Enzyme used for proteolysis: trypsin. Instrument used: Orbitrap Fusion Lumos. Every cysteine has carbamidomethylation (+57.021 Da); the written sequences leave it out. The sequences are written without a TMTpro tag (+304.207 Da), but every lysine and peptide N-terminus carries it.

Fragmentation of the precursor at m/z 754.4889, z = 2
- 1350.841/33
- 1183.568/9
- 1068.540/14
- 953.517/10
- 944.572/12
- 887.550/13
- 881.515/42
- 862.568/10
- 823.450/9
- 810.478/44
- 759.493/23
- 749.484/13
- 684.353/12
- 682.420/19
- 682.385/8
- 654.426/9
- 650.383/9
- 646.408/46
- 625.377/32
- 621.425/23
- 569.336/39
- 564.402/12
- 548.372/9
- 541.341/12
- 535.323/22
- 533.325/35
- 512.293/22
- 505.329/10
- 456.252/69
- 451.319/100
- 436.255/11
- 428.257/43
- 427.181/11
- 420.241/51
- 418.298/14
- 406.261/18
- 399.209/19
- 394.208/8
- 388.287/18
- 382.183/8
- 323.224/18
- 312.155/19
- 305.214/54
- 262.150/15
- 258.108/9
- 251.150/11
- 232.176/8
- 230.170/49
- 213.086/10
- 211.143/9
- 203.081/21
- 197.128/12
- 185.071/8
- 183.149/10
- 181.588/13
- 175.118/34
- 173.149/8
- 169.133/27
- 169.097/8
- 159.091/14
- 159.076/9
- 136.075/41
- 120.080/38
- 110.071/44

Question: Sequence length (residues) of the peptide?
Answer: The peptide has 8 residues.

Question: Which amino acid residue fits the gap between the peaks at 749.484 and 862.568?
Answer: It works out to 113.084, which fits leucine or isoleucine (L/I) (residue mass 113.084).

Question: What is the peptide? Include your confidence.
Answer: DILLQGLK (99%)

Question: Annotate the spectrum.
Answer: y1 +K = 451.319, y2 +L = 564.402, y3 +G = 621.425, y4 +Q = 749.484, y5 +L = 862.568, b1 +D = 420.241, b2 +I = 533.325, b3 +L = 646.408, b4 +L = 759.493, b5 +Q = 887.550, b6 +G = 944.572, a2 = 505.329, whole tag = 305.214

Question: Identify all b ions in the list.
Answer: b1, b2, b3, b4, b5 and b6.

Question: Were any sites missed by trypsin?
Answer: Zero.

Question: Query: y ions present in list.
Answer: y1, y2, y3, y4 and y5.

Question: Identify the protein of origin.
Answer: Serine/threonine-protein kinase VRK1 (Vrk1, Q80X41), residues 322 to 329.